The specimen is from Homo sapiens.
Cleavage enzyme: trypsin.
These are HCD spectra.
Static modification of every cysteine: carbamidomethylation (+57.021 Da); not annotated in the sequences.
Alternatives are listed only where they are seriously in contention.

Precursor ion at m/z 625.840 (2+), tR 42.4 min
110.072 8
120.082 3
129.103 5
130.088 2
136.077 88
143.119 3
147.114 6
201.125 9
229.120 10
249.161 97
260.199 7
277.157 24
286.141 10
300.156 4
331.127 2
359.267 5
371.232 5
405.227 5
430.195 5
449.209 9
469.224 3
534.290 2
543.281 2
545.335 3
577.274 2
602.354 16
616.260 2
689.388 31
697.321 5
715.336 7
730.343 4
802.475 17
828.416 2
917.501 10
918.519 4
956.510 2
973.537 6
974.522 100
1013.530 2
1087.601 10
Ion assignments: 147.114: y1 | 260.199: y2 | 359.267: y3 | 545.335: y5 | 602.354: y6 | 689.388: y7 | 802.475: y8 | 917.501: y9 | 974.522: y10 | 1087.601: y11 | 277.157: b2 | 449.209: b4 | 129.103: y1-H2O | 130.088: y1-NH3 | 956.510: y10-H2O | 249.161: a2 | 201.125: int. LS | 229.120: int. DL | 286.141: int. LGD | 331.127: int. SGGQ(+0.98) | 136.077: Imm-Y
First choice: YLGDLSGGQ(+0.98)VLK (prob. 99%)
PTMs: deamidation on Q9
Molecular formula: C56H91N13O19
Intensity explained: 86%
Bonds covered: 10 of 11
From protein: Heme oxygenase 1 (HMOX1, P09601)
Protein positions: 137-148
Protein's organism: Homo sapiens
Precursor neutral mass: 1249.665 Da
Residues whose order the peaks leave open: G8-Q9